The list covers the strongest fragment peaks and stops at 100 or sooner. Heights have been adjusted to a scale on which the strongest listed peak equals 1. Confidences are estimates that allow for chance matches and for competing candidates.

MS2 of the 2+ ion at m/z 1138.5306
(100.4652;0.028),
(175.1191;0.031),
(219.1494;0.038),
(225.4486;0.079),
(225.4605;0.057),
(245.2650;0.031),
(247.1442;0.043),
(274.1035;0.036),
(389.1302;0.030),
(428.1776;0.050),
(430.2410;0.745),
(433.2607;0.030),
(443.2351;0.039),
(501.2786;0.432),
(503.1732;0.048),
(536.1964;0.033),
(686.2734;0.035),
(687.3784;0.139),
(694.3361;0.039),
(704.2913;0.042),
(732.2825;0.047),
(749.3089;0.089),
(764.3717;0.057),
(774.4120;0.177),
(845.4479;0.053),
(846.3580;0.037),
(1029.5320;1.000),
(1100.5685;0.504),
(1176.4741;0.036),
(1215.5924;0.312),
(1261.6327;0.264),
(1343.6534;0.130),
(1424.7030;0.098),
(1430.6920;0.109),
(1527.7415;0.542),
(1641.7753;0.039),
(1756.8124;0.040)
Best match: VFSGEDNPSQDAPSASSVAPASR
Certainty: 0.90
Modified residues: none
Formula: C94H146N28O38
Calculated mass: 2275.0353 Da
Mass error: +5.0 ppm
Explained intensity: 85%
Backbone bonds with an ion: 15 of 22
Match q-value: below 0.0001
Source protein: Equilibrative nucleoside transporter 3 (Slc29a3, Q99P65)
Taxon: Mus musculus
Measured neutral mass: 2275.047 Da
Residues whose order the peaks leave open: V1-F2, S3-E5, P13-S14, S17-V18, P20-S22
Annotation: 175.1191 is y1; 219.1494 is a2; 247.1442 is b2; 274.1035 is int(SGE); 389.1302 is int(SGED); 428.1776 is int(PSQD); 430.2410 is y4; 501.2786 is y5; 687.3784 is y7; 732.2825 is b7-NH3; 749.3089 is b7; 764.3717 is y16^2; 774.4120 is y8; 845.4479 is y9; 846.3580 is b8; 1029.5320 is y11; 1100.5685 is y12; 1176.4741 is b11; 1215.5924 is y13; 1343.6534 is y14; 1430.6920 is y15; 1527.7415 is y16; 1641.7753 is y17; 1756.8124 is y18

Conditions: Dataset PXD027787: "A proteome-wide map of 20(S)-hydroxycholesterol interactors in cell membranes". The sample material stems from Mus musculus. Protease for the digest: trypsin. The experiment used HCD for fragmentation.